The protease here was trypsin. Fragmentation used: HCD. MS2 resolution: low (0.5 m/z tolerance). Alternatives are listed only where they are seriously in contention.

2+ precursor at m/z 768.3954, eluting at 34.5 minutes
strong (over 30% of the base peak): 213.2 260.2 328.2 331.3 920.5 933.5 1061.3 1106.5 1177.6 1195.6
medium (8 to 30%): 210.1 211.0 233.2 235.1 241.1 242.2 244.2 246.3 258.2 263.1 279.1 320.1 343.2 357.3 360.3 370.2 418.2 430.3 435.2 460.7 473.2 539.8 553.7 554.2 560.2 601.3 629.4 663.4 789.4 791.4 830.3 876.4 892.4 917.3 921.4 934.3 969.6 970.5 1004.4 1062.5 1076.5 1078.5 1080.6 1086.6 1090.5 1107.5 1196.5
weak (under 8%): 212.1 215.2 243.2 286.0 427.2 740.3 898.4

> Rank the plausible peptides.
YDRVEQEWVAIK
ID confidence: 0.99
Other contenders: none in contention

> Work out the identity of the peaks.
242.2 is y(2)-H2O; 260.2 is y(2); 279.1 is b(2); 331.3 is y(3); 418.2 is b(3)-NH3; 430.3 is y(4); 435.2 is b(3); 629.4 is y(10)^2+; 663.4 is b(5); 791.4 is b(6); 920.5 is b(7); 921.4 is b(7) iso1; 1078.5 is a(8); 1106.5 is b(8); 1107.5 is b(8) iso1

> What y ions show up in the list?
y2, y3, y4 and y10.